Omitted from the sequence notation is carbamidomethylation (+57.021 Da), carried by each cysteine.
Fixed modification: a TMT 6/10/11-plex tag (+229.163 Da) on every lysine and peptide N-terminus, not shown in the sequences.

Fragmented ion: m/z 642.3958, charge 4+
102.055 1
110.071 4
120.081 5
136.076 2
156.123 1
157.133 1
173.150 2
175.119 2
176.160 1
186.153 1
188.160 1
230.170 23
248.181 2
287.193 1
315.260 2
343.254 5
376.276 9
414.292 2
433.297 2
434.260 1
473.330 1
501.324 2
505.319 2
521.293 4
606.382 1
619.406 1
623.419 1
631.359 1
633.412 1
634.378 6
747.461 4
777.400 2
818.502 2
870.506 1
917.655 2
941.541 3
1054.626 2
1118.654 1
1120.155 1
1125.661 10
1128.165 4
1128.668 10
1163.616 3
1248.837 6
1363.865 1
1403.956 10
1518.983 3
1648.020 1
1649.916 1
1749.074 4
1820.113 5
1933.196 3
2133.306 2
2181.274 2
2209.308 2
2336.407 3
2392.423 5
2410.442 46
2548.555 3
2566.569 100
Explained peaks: 376.276 = y1 +K, 917.655 = y4 +ALK, 1403.956 = y6 +KE, 1518.983 = y7 +D, 1648.020 = y8 +E, 1749.074 = y9 +T, 1820.113 = y10 +A, 1933.196 = y11 +L, 2133.306 = y13 +SL, 287.193 = b1 +G, 434.260 = b2 +F, 521.293 = b3 +S, 634.378 = b4 +L, 747.461 = b5 +L, 818.502 = b6 +A, 1163.616 = b9 +TED, 1649.916 = b11 +KE, 606.382 = a4, 2566.569 = precursor, 102.055 = Imm-E, 120.081 = Imm-F, 230.170 = intact tag
Best hit: GFSLLATEDKEALKK
Reliability: very high
Other contenders: none
PTMs: only the fixed ones | Chemical formula: C106[13C]16H204N22[15N]4O32 | Precursor mass error: -0.5 ppm | Bonds covered: 11 of 14 | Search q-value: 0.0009 | Organism: Homo sapiens | Order not shown by the fragments: K10-E11, A12-K14

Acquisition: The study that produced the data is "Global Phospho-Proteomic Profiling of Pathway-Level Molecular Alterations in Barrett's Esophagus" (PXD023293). Species sampled: Homo sapiens. Experimental condition: material: esophageal biopsy; multiplexed: Barrett's esophagus, paired adjacent normal and non-Barrett's control biopsies. The proteins were cleaved with trypsin. The instrument in this experiment was Q Exactive HF-X. Where isotope peaks gave a fragment's charge, it was converted to its singly charged m/z.